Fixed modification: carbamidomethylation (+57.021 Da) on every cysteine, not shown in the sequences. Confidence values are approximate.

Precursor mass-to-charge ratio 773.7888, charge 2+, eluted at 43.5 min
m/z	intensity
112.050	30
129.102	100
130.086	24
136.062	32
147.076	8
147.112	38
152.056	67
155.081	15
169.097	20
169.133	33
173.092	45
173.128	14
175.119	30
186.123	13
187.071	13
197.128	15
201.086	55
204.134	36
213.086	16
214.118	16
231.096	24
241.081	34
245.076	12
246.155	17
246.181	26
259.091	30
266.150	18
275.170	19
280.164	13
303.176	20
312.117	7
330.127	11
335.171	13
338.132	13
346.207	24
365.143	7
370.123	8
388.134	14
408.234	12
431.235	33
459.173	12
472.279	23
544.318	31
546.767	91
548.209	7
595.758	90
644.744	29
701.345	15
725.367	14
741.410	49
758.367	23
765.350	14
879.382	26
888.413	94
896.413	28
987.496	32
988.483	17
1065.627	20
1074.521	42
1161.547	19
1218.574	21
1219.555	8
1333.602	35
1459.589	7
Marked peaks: y1+ +K at 147.112 | y2+ +G at 204.134 | y3+ +A at 275.170 | y4+ +A at 346.207 | y7+ +PEE at 701.345 | y8+ +G at 758.367 | y12++ at 644.744 | b2+ +EE at 259.091 | y1-H2O+ at 129.102 | y1-NH3+ at 130.086 | y2-H2O+ at 186.123 | y12-H3PO4++ at 595.758 | b2-H2O+ at 241.081 | b3-H2O+ at 338.132 | a2+ at 231.096 | internal-EEA-H2O at 312.117 | internal-EEA at 330.127
Hits: {"EEPVS[+79.9663]S[+79.9663]GPEEAAGK": 0.99}
Mods: phosphorylation on S5 and phosphorylation on S6; Molecular formula: C57H93N15O31P2; Error: -0.4 ppm; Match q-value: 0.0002; From protein: Nucleolar protein 56 (NOP56, F6R553); Residues: 565-578; Organism: Macaca mulatta; Neutral mass: 1545.563 Da

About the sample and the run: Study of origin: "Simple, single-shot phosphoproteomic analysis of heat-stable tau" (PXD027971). Organisms in this study: Macaca mulatta and Rattus norvegicus. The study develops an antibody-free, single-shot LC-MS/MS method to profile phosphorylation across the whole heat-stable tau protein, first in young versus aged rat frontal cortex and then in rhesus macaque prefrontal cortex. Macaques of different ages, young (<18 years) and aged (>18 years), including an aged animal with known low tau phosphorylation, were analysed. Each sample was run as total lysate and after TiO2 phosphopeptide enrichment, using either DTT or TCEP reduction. Sample conditions: material: dorsolateral prefrontal cortex; time: 7 years of age; age group: young; extract: heat-stable fraction, TiO2 phosphopeptide enrichment. Protease for the digest: trypsin. Spectrometer: Q Exactive.